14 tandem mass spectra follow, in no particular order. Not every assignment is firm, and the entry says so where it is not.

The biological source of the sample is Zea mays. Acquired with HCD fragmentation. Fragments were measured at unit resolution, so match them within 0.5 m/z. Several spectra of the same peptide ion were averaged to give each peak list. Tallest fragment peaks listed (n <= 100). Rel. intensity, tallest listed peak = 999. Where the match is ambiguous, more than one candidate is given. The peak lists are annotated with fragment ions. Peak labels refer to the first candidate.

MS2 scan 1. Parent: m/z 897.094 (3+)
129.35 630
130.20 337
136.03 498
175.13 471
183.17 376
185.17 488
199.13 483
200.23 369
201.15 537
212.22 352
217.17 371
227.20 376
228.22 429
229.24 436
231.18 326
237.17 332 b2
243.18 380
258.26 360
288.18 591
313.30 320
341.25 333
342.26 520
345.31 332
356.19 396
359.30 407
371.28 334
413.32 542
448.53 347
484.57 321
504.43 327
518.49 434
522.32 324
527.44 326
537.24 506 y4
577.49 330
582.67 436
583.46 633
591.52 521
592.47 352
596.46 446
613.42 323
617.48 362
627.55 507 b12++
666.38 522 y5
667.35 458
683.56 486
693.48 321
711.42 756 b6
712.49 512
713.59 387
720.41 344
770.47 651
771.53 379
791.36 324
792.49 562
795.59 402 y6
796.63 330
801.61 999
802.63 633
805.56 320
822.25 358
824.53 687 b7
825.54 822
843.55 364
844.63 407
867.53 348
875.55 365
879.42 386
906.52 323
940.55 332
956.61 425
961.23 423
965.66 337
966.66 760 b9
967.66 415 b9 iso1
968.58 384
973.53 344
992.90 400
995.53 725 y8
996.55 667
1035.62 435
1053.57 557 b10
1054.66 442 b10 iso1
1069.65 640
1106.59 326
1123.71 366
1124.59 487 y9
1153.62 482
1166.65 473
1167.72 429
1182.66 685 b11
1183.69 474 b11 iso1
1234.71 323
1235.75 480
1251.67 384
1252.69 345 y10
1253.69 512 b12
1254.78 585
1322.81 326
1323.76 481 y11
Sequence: VHDDMLLAASEALAQQ(+0.98)VTEENFEK
Confidence: tentative
Also possible: VHDDMLLAASEALAQ(+0.98)QVTEENFEK, speculative; VHDDMLLAASEALAQQVTEEN(+0.98)FEK, speculative
Localization is not certain.

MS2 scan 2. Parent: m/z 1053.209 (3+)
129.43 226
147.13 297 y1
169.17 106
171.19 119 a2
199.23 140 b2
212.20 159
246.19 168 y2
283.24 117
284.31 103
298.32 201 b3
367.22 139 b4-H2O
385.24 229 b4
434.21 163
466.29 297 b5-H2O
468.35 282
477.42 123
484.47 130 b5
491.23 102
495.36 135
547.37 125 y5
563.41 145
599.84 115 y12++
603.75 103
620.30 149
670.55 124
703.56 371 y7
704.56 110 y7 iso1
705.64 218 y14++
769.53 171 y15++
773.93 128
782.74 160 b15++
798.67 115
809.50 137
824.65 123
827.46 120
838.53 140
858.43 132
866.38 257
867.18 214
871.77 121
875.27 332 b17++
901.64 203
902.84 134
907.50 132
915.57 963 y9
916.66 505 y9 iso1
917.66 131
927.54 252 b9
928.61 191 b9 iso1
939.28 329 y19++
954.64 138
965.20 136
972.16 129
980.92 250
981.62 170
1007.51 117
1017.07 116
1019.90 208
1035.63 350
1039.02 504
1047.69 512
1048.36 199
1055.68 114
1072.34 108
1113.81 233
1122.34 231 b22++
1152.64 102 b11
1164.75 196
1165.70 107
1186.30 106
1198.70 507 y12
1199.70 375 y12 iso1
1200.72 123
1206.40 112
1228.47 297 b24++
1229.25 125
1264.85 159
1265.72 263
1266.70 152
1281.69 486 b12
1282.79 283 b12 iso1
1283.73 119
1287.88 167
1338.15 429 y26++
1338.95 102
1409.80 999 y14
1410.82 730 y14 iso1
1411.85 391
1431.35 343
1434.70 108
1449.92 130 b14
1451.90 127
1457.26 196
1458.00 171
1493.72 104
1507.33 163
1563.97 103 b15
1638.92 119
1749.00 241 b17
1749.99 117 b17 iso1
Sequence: TPVSVTGERPQEPANGKPNPSVPDGVTAEVK
Confidence: firm
Matched intensity: 49%; Bonds covered: 17 of 30

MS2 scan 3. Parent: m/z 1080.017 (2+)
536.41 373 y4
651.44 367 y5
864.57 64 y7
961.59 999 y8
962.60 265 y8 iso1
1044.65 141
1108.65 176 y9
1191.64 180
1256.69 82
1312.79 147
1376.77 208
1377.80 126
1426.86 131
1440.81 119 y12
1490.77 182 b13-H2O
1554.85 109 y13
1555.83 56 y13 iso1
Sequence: VLQTYNGQM(+15.99)M(+15.99)PNVDLTFR
Confidence: good
Matched intensity: 73%; Bonds covered: 7 of 17

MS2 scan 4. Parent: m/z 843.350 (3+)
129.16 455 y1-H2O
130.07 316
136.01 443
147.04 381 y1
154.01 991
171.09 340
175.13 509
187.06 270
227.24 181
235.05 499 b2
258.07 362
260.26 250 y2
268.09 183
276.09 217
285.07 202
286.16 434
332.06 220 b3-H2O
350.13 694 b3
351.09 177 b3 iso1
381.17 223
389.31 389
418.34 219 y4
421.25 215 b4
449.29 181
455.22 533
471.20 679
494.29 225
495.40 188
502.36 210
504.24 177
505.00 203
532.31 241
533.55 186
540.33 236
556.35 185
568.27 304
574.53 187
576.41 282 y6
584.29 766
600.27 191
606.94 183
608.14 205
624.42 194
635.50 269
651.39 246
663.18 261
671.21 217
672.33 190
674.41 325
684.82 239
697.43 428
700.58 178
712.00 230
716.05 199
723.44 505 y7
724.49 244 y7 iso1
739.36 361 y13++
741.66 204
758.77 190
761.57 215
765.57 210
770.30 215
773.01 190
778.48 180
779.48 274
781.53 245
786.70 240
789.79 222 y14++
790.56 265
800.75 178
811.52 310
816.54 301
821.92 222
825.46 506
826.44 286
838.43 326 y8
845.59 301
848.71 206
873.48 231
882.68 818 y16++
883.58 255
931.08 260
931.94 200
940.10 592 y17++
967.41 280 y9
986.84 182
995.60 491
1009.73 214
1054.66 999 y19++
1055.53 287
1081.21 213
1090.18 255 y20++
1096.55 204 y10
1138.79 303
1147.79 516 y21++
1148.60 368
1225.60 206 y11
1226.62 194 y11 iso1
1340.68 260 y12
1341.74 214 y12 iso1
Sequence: SM(+15.99)DATQN(+0.98)GQTHDEEEDFGTGTIK
Confidence: good
Also possible: SM(+15.99)DATQNGQ(+0.98)THDEEEDFGTGTIK, speculative
Localization is not certain.
Matched intensity: 31%; Bonds covered: 17 of 22

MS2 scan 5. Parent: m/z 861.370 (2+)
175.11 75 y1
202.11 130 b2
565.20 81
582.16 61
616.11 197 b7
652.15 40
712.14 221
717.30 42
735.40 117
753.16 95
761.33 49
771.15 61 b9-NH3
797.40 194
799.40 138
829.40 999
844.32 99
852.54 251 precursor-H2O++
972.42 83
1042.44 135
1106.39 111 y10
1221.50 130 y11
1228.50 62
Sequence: SNNGGADATASM(+15.99)M(+15.99)LHGR
Confidence: good
Matched intensity: 28%; Bonds covered: 4 of 16

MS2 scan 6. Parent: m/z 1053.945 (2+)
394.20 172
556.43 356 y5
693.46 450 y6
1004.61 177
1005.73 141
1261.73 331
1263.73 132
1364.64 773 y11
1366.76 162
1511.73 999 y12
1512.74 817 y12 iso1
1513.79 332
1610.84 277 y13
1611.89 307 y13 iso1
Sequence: SDMYVFC(+57.02)C(+57.02)SYTHNVAPR
Confidence: good
Matched intensity: 73%; Bonds covered: 5 of 16

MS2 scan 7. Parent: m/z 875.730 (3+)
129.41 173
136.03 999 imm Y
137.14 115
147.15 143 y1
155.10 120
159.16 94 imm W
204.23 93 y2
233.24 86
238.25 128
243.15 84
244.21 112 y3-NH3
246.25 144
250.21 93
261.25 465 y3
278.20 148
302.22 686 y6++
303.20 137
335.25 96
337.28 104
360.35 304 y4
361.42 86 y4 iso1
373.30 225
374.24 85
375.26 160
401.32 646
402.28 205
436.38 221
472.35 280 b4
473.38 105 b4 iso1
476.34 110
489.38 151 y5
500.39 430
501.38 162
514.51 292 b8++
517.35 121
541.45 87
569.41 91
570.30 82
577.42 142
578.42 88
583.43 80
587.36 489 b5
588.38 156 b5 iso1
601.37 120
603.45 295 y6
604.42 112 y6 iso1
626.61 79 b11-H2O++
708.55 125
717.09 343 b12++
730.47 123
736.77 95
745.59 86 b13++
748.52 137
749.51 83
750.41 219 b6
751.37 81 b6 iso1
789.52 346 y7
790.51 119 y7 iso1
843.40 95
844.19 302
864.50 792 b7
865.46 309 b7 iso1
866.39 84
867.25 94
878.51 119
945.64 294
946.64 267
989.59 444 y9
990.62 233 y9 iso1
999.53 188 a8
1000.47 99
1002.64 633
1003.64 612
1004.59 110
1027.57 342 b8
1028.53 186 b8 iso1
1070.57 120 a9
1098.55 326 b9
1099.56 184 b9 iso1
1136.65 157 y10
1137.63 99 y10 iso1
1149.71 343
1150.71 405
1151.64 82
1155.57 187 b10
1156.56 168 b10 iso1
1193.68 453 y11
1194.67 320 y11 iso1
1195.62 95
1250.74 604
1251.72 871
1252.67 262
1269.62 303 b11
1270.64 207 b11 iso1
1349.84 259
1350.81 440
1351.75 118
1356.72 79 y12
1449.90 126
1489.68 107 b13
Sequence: RNSNDYNYAGNYGFLSWNEVGGK
Confidence: firm
Matched intensity: 50%; Bonds covered: 18 of 22

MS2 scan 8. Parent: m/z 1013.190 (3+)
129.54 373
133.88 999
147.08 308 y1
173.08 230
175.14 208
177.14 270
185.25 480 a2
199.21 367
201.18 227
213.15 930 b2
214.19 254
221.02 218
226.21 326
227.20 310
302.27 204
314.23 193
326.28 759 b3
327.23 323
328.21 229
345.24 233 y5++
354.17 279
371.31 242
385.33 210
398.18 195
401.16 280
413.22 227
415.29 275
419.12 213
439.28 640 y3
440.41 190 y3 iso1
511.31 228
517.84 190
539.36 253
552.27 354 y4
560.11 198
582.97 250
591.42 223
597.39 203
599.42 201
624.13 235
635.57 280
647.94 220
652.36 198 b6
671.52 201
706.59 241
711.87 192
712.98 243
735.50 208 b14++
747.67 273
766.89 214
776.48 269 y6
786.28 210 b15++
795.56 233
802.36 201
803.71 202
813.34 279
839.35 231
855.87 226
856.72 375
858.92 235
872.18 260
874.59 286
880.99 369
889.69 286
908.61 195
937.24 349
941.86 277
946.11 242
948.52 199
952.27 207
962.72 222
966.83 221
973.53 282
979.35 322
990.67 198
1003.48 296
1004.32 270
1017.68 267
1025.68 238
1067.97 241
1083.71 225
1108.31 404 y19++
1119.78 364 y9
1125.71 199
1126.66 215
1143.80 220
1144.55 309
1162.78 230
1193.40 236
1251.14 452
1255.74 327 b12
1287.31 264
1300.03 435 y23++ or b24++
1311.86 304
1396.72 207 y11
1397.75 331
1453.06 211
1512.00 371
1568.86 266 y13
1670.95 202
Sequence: VLLIVNVASQ(+0.98)C(+57.02)GLTTANYTELSHIYEK
Confidence: tentative
Also possible: VLLIVNVASQC(+57.02)GLTTAN(+0.98)YTELSHIYEK, speculative; VLLIVN(+0.98)VASQC(+57.02)GLTTANYTELSHIYEK, speculative
Localization is not certain.

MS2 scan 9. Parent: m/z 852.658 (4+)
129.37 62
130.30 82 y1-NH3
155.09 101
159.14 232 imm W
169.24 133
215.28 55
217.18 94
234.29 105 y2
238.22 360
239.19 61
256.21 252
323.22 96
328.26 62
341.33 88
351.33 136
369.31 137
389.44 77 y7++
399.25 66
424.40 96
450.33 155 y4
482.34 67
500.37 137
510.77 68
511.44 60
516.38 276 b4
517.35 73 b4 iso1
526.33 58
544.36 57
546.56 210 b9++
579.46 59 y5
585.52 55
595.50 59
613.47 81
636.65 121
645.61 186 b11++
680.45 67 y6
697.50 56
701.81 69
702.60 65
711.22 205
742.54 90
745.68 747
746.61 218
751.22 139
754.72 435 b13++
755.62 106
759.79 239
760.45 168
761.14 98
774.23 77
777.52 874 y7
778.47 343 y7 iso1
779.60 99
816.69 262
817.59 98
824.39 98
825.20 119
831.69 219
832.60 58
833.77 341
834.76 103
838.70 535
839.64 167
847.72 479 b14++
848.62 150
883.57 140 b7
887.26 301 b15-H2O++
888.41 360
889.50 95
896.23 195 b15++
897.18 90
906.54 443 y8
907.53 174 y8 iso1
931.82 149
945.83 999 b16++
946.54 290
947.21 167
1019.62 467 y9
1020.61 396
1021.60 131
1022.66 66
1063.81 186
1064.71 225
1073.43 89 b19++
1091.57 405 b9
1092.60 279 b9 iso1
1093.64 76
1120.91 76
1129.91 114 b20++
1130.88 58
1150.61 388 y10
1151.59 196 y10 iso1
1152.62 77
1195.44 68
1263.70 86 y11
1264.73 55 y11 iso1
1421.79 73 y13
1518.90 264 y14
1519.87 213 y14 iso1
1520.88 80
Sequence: RLMDYGFHAPTMSWPVPGTLMIEPTESESK
Confidence: firm
Matched intensity: 47%; Bonds covered: 18 of 29

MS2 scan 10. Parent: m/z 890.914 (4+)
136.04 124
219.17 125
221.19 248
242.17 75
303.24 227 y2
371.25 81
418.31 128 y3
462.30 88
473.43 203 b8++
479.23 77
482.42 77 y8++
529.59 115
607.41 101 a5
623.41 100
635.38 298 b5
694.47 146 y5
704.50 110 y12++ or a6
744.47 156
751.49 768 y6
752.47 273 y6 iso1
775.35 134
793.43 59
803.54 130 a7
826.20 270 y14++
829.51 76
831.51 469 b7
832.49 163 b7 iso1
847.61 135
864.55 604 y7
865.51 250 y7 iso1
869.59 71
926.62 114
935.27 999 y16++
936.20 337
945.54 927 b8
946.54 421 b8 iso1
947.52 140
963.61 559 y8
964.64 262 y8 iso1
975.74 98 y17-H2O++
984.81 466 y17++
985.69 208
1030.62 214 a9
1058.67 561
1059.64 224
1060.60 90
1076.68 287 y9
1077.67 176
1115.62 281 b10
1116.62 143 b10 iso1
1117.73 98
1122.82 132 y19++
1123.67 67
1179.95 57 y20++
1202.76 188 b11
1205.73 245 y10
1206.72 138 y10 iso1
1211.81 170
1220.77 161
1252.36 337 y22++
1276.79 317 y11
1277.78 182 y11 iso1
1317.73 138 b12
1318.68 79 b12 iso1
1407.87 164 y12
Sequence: SDFREPVNIGSDEM(+15.99)VSMNEMAEIVLGFEDRK
Confidence: good
Also possible: SDFREPVNIGSDEMVSM(+15.99)NEMAEIVLGFEDRK, speculative
Localization is not certain.
Matched intensity: 73%; Bonds covered: 20 of 30

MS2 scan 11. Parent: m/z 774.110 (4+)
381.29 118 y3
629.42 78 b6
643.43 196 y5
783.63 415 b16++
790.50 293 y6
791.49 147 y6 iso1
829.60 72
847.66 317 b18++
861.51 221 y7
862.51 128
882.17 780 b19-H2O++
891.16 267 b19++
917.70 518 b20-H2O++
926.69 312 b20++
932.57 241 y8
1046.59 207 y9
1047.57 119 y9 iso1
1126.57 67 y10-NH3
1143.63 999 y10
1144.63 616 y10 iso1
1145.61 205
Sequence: SPLDTN(+0.98)GHGTHTSSTAAGSAVPNAAFFDYAK
Confidence: good
Matched intensity: 94%; Bonds covered: 12 of 30

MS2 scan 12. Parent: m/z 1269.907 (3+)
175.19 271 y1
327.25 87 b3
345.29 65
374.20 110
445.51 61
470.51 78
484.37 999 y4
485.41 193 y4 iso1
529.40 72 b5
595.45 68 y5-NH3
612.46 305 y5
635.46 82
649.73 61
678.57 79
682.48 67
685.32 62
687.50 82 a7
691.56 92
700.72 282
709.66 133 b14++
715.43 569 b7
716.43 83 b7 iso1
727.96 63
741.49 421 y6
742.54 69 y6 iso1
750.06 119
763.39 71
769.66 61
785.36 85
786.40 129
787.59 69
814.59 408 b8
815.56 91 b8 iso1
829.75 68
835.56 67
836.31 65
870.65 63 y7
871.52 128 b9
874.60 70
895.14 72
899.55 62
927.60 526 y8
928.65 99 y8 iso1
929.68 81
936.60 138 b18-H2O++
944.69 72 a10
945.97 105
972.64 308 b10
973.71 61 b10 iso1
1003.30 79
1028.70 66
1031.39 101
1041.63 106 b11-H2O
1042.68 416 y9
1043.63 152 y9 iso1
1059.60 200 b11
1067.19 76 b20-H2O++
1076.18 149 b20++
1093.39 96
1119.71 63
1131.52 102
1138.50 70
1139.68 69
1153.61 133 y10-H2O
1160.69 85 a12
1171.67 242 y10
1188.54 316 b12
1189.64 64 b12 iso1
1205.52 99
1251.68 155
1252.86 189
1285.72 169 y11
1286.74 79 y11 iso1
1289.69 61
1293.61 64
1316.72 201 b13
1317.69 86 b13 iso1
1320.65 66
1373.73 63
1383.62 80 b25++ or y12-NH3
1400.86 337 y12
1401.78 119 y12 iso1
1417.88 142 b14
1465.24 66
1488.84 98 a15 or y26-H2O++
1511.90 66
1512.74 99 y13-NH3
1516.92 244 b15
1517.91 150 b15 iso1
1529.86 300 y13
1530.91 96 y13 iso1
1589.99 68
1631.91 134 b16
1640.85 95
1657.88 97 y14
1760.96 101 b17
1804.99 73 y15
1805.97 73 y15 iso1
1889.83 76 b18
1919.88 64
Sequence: RGLTTGEVGTSEQTVDEENFQEDNEDGEEQPLVR
Confidence: firm
Matched intensity: 72%; Bonds covered: 27 of 33

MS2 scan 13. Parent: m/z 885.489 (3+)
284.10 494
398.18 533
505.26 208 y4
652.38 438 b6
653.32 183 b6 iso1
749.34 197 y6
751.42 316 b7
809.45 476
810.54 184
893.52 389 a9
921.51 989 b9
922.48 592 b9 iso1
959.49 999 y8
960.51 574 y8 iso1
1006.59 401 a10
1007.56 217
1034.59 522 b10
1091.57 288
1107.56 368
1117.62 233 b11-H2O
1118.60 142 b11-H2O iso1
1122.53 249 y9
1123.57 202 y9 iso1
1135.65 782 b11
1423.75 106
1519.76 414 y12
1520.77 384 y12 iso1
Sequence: REPIGVVGLITPWNYPLLMATWK
Confidence: good
Matched intensity: 75%; Bonds covered: 9 of 22

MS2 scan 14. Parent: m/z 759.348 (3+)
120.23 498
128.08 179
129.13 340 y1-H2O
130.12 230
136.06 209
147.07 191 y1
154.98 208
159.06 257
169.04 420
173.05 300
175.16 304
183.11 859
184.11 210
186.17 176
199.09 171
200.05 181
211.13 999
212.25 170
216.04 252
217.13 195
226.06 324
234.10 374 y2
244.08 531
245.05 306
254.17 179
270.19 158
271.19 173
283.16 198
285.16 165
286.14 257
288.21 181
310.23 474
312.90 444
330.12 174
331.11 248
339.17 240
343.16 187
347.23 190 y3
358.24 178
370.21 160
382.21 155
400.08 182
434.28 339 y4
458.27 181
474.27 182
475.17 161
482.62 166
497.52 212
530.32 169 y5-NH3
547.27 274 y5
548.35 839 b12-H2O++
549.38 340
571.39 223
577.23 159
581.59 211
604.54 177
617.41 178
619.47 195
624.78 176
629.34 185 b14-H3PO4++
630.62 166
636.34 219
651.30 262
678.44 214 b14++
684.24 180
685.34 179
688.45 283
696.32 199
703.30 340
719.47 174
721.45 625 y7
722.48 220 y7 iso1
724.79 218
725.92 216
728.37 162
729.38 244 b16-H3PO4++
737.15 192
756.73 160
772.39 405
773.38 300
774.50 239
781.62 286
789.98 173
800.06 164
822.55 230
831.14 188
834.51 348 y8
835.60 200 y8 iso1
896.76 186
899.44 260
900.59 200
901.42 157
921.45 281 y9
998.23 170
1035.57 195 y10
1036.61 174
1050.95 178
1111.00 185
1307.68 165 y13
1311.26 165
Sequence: SGGSSESS(+79.97)PLSGQNSLSSLSISK
Confidence: speculative
Also possible: SGGS(+79.97)SESSPLSGQNSLSSLSISK, speculative; SGGSS(+79.97)ESSPLSGQNSLSSLSISK, speculative; S(+79.97)GGSSESSPLSGQNSLSSLSISK, speculative
Localization is not certain.